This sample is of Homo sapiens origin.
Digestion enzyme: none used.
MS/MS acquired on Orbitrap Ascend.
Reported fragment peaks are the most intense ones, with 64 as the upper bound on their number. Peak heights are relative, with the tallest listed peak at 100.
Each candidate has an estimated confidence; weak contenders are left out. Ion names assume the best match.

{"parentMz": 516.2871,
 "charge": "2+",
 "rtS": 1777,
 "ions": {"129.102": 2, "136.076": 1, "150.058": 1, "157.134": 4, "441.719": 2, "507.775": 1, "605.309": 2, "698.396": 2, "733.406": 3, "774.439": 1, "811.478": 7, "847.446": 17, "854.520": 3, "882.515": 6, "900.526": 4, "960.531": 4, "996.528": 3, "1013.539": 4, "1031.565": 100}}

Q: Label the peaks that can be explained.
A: {"150.058": "y1 +M", "605.309": "y5", "733.406": "y6 +K", "847.446": "y7 +N", "960.531": "y8 +L", "811.478": "b7", "882.515": "b8 +A", "157.134": "a2", "854.520": "a8", "507.775": "precursor-NH3++", "1031.565": "precursor"}

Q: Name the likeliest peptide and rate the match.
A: ALNKRVEAM [0.99]

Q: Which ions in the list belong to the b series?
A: b7 and b8.